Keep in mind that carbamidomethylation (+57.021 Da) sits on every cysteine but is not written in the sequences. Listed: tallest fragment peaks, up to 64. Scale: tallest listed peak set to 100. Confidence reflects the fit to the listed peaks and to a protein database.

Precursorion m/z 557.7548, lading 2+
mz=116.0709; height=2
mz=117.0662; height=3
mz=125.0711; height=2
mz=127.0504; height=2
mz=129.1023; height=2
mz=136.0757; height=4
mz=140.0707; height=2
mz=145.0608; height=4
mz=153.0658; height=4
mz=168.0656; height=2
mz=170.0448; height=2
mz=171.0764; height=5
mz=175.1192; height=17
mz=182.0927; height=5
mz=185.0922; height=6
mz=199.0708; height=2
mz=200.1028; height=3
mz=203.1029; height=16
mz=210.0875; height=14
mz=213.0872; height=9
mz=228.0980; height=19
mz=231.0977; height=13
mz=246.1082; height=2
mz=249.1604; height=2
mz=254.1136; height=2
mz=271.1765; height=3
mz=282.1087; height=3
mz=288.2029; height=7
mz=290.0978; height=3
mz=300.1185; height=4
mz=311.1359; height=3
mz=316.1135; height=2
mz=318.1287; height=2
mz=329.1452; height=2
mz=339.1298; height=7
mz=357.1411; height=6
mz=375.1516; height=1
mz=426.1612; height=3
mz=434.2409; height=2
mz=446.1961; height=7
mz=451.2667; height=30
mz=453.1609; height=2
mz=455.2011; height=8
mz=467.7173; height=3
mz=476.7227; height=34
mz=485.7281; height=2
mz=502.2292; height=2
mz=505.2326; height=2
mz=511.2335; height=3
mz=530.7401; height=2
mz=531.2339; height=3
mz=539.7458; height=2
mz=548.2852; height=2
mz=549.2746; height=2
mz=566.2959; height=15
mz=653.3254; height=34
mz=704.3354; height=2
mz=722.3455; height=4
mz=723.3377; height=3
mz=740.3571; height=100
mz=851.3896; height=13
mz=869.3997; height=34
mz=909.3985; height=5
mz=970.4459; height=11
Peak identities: [(117.0662, "a2"), (127.0504, "b2-H2O"), (136.0757, "imm(Y)"), (145.0608, "b2"), (175.1192, "y1"), (203.1029, "internal TE-CO"), (213.0872, "internal TE-H2O"), (228.0980, "b3-H2O"), (231.0977, "internal TE"), (246.1082, "b3"), (271.1765, "y2-NH3"), (288.2029, "y2"), (290.0978, "internal SSD"), (300.1185, "internal STE-H2O"), (318.1287, "internal STE"), (357.1411, "b4-H2O"), (375.1516, "b4"), (434.2409, "y3-NH3"), (451.2667, "y3"), (453.1609, "internal SSDY"), (476.7227, "y8-H2O^2"), (485.7281, "y8^2"), (548.2852, "y4-H2O"), (566.2959, "y4"), (653.3254, "y5"), (722.3455, "y6-H2O"), (723.3377, "y6-NH3"), (740.3571, "y6"), (851.3896, "y7-H2O"), (869.3997, "y7"), (970.4459, "y8")]
Matches:
#1 GSTESSDYLR (99%)
Chemical formula: C45H71N13O20 | Share of listed intensity explained: 78% | Bond coverage: 8 of 9 | Measured neutral mass: 1113.495 Da

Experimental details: The sample was obtained from Homo sapiens. Digestion of the proteins employed trypsin. MS2 fragmentation method: HCD.